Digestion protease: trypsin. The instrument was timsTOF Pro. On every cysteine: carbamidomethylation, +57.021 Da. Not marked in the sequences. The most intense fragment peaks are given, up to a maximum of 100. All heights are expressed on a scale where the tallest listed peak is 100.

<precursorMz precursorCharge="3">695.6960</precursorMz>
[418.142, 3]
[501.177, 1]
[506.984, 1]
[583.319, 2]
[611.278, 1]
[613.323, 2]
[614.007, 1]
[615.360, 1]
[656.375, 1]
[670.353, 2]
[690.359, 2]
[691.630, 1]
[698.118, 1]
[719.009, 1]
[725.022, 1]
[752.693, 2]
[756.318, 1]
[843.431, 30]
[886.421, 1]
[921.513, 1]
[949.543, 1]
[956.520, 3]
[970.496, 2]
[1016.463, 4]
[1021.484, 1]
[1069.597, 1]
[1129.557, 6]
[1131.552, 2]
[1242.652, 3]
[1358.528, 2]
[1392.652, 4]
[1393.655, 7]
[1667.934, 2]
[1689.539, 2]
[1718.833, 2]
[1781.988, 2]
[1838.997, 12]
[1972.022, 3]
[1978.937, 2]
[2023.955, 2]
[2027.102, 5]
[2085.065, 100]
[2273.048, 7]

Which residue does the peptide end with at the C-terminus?
Lysine, K.

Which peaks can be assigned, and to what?
418.142 -> b4; 583.319 -> y5; 656.375 -> y11 2+; 670.353 -> b12 2+; 843.431 -> y7; 956.520 -> y8; 1016.463 -> b9; 1069.597 -> y9; 1129.557 -> b10; 1242.652 -> b11; 1667.934 -> y14; 1781.988 -> y15; 1838.997 -> y16; 2085.065 -> parent

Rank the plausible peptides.
DMGNVEKIELLPYHELGK
Certainty: 99%